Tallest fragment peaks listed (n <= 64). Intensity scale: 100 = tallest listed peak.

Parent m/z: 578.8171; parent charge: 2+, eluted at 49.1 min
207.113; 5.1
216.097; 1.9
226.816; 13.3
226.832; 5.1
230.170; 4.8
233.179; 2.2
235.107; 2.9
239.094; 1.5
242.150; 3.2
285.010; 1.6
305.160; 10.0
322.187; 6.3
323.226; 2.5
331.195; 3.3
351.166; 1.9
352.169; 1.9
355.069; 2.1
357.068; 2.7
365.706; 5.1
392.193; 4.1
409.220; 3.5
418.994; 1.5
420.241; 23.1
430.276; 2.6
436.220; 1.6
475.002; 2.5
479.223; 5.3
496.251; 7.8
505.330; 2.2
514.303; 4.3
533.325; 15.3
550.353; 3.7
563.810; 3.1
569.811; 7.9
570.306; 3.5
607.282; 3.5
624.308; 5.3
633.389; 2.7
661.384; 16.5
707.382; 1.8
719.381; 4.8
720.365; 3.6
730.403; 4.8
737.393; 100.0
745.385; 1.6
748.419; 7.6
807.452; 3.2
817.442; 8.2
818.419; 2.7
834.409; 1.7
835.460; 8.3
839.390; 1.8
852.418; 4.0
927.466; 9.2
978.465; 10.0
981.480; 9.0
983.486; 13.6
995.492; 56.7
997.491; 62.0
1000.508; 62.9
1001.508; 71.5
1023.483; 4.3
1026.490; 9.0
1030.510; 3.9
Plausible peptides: {"(+304.21)-DLQSSFR": "high, 99%"}
Molecular formula: C44[13C]7H82N12[15N]2O16 | Explained intensity: 37% | Backbone bonds with an ion: 5 of 6 | Precursor neutral mass: 1155.620 Da | Order not fixed by the main ion series: F6-R7
Peak assignments:
207.113; 5.1 n/a
216.097; 1.9 n/a
226.816; 13.3 n/a
226.832; 5.1 n/a
230.170; 4.8 n/a
233.179; 2.2 n/a
235.107; 2.9 n/a
239.094; 1.5 n/a
242.150; 3.2 n/a
285.010; 1.6 n/a
305.160; 10.0 y(2)-NH3
322.187; 6.3 y(2)
323.226; 2.5 n/a
331.195; 3.3 n/a
351.166; 1.9 n/a
352.169; 1.9 n/a
355.069; 2.1 n/a
357.068; 2.7 n/a
365.706; 5.1 n/a
392.193; 4.1 y(3)-NH3
409.220; 3.5 y(3)
418.994; 1.5 n/a
420.241; 23.1 b(1)
430.276; 2.6 n/a
436.220; 1.6 n/a
475.002; 2.5 n/a
479.223; 5.3 y(4)-NH3
496.251; 7.8 y(4)
505.330; 2.2 a(2)
514.303; 4.3 n/a
533.325; 15.3 b(2)
550.353; 3.7 n/a
563.810; 3.1 n/a
569.811; 7.9 precursor-H2O++
570.306; 3.5 precursor-NH3++
607.282; 3.5 y(5)-NH3
624.308; 5.3 y(5)
633.389; 2.7 a(3)
661.384; 16.5 b(3)
707.382; 1.8 n/a
719.381; 4.8 y(6)-H2O
720.365; 3.6 y(6)-NH3
730.403; 4.8 b(4)-H2O
737.393; 100.0 y(6)
745.385; 1.6 n/a
748.419; 7.6 b(4)
807.452; 3.2 n/a
817.442; 8.2 b(5)-H2O
818.419; 2.7 b(5)-NH3
834.409; 1.7 n/a
835.460; 8.3 n/a
839.390; 1.8 n/a
852.418; 4.0 n/a
927.466; 9.2 n/a
978.465; 10.0 n/a
981.480; 9.0 n/a
983.486; 13.6 n/a
995.492; 56.7 n/a
997.491; 62.0 n/a
1000.508; 62.9 n/a
1001.508; 71.5 n/a
1023.483; 4.3 n/a
1026.490; 9.0 n/a
1030.510; 3.9 n/a

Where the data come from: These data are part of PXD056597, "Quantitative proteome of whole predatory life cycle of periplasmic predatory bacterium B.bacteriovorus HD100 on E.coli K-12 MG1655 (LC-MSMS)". The sample material stems from Bdellovibrio bacteriovorus HD100. Sample details: strain: HD100 and K-12 MG1655; material: cell pellet; genotype: wild type; medium: Ca/HEPES buffer. Digestion: trypsin. MS instrument: Orbitrap Fusion Lumos.